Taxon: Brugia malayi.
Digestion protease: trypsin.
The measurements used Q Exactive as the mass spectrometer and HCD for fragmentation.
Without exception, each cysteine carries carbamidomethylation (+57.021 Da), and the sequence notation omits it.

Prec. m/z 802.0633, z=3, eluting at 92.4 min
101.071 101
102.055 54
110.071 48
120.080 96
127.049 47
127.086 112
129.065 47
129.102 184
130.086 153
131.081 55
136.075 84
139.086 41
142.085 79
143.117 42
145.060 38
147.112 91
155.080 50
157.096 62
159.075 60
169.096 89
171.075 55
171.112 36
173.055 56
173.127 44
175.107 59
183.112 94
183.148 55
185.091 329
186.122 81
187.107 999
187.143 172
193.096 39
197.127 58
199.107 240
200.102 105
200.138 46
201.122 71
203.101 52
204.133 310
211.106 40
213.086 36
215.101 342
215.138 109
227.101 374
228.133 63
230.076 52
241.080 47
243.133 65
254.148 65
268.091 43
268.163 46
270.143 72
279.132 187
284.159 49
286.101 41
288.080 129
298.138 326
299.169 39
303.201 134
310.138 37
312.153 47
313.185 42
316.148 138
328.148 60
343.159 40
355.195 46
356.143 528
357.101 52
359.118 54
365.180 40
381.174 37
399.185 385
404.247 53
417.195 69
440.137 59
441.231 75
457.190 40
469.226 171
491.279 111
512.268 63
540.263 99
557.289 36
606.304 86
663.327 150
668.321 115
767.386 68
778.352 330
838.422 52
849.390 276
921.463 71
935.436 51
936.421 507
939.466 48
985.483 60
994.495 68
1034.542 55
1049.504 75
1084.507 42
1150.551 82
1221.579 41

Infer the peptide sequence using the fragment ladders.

The precursor sits at m/z 802.0633 with charge 3+, so the neutral mass is 2403.168 Da.

y-ion ladder, read starting at the C-terminus, from H2O plus a proton (19.018):
y1 147.112: +128.094 = K
y2 204.133: +57.021 = G
y3 303.201: +99.068 = V
y4 404.247: +101.046 = T
y5 491.279: +87.032 = S
y6 606.304: +115.025 = D
y7 663.327: +57.023 = G
y8 778.352: +115.025 = perhaps D
y9 849.390: +71.038 = A
y10 936.421: +87.031 = S
y11 1049.504: +113.083 = L/I
y12 1150.551: +101.047 = T
y13 1221.579: +71.028 = A
Whole peptide (MH+) minus the last y ion: 1182.60 = an unread stretch

b ions, from the N-terminus, starting at a proton (1.007):
b2 215.101: +214.094 = possibly D + V (order not shown)
b3 316.148: +101.047 = T
b4 417.195: +101.047 = T
b 1084.507: +667.312 = an unread stretch

b 1084.507 plus y 1221.579 differs from the neutral mass plus two protons by 99.10 = V

Partial sequence: [gap 214.094]TT[gap 667.312]VATLSA[gap 115.025]GDSTVGK. L = Leu or Ile.

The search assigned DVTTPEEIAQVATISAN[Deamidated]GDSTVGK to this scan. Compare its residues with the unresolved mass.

214.094 Da is DV, whose residues add up to 214.095.
667.312 Da is PEEIAQ, whose residues add up to 667.318.
115.025 Da is N[Deamidated], whose residues add up to 115.027.
Its calculated mass is 2403.165 Da, and the precursor gives 2403.168.

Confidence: very strong, 99%
What each peak is: imm Q = 101.071; imm E = 102.055; y1-H2O = 129.102; y1-NH3 = 130.086; int. SA-CO = 131.081; int. VA-CO = 143.117; int. N[Deamidated]G-CO = 145.060; y1 = 147.112; int. VG = 157.096; int. SA = 159.075; int. VA = 171.112; int. N[Deamidated]G = 173.055; int. VT-CO = 173.127; int. TT-CO = 175.107; int. VT-H2O = 183.112; int. TT-H2O = 185.091; y2-H2O = 186.122; a2 = 187.107; int. TI-CO = 187.143; int. TI-H2O = 197.127; int. TP = 199.107; int. AQ = 200.102; int. QV-CO = 200.138; int. VT = 201.122; int. TT = 203.101; y2 = 204.133; b2 = 215.101; int. TI = 215.138; int. PE = 227.101; int. QV = 228.133; int. EI = 243.133; int. N[Deamidated]GD = 288.080; b3-H2O = 298.138; int. AQV = 299.169; y3 = 303.201; int. TPE-H2O = 310.138; int. IAQ = 313.185; b3 = 316.148; int. TPE = 328.148; int. PEE = 356.143; int. AN[Deamidated]GD = 359.118; b4-H2O = 399.185; y4 = 404.247; b4 = 417.195; int. TPEE = 457.190; int. PEEI = 469.226; y5 = 491.279; int. PEEIA = 540.263; y6 = 606.304; y7 = 663.327; int. PEEIAQ = 668.321; y8 = 778.352; y9 = 849.390; y10 = 936.421; y20-H2O^2 = 985.483; y20^2 = 994.495; y11 = 1049.504; b10 = 1084.507; y12 = 1150.551; y13 = 1221.579